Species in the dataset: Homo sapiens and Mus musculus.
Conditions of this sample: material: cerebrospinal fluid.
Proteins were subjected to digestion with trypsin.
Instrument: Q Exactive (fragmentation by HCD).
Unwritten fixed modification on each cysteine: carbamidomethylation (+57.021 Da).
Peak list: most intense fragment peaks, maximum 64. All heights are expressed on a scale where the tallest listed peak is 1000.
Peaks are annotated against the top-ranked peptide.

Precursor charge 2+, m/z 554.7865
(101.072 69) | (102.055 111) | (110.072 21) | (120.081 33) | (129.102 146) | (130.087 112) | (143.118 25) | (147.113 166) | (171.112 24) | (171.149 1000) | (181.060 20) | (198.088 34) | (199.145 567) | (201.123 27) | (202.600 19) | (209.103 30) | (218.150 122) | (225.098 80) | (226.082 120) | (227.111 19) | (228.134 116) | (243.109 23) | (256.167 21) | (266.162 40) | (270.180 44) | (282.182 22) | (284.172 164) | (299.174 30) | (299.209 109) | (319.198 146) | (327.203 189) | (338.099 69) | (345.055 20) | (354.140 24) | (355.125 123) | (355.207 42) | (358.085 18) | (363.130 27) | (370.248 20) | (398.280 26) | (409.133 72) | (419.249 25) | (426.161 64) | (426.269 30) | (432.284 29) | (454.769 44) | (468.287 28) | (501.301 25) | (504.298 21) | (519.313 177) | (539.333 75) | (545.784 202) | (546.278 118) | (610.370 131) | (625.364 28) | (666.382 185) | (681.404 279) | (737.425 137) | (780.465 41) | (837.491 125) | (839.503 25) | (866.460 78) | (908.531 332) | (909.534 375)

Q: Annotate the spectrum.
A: 147.11 = y1 +K, 218.15 = y2 +A, 319.20 = y3 +T, 432.28 = y4 +L, 519.31 = y5 +S, 666.38 = y6 +F, 737.43 = y7 +A, 866.46 = y8 +E, 243.11 = b2 +QN, 129.10 = y1-18, 130.09 = y1-17, 201.12 = y2-17, 501.30 = y5-18, 225.10 = b2-18, 226.08 = b2-17, 354.14 = b3-18, 355.13 = b3-17, 426.16 = b4-17, 101.07 = a1, 545.78 = precursor-18^2+, 546.28 = precursor-17^2+, 102.06 = imm E, 120.08 = imm F

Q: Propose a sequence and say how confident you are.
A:
- QNEAFSLTAK	0.99
Further peaks fit a co-eluting peptide: VVAGVAAALAHK [z=2] - 199.15 = b2, 270.18 = b3, 284.17 = y2, 327.20 = b4, 355.21 = y3, 426.27 = b5, 539.33 = y5, 610.37 = y6, 681.40 = y7, 837.49 = y9, 908.53 = y10